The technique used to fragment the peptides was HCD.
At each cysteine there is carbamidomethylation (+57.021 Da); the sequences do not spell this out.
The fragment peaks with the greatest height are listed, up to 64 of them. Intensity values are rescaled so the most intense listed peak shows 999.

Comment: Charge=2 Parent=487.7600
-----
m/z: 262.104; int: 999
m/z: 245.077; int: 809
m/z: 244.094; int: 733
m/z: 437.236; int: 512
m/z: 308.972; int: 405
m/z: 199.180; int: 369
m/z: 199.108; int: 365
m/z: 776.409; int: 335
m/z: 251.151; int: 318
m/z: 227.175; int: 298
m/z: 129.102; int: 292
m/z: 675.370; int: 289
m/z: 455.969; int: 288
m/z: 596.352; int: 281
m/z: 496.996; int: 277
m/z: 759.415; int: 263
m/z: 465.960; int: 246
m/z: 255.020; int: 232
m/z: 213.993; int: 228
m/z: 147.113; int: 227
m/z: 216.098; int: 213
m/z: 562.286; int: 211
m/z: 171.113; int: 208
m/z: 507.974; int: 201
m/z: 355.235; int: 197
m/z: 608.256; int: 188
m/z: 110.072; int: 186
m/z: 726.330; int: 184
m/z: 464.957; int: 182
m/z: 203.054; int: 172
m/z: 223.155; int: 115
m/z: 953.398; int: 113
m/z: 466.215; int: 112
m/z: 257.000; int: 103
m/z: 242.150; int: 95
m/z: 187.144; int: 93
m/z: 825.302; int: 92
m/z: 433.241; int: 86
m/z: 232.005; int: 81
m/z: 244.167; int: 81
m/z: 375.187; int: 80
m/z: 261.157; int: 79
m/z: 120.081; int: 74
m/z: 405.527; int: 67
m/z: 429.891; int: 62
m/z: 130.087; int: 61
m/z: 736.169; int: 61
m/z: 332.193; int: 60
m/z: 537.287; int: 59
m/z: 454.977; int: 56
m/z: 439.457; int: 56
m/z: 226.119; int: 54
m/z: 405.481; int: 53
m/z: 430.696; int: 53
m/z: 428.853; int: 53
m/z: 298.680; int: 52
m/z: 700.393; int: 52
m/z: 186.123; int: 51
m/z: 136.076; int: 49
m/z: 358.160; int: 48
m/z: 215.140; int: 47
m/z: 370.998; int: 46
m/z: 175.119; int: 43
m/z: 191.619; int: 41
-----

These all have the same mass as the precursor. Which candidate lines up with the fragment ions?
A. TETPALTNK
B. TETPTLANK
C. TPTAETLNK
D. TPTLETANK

Option D, TPTLETANK. b and y ions with a match: 3 for A, 4 for B, 6 for C and 9 for D.

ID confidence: 99%
Peak labels:
ion	m/z
y1-H2O	129.102
y1-NH3	130.087
y1	147.113
a2	171.113
b2	199.108
y2	261.157
y3	332.193
y4	433.241
y8²⁺	437.236
y5	562.286
y6	675.370
y7	776.409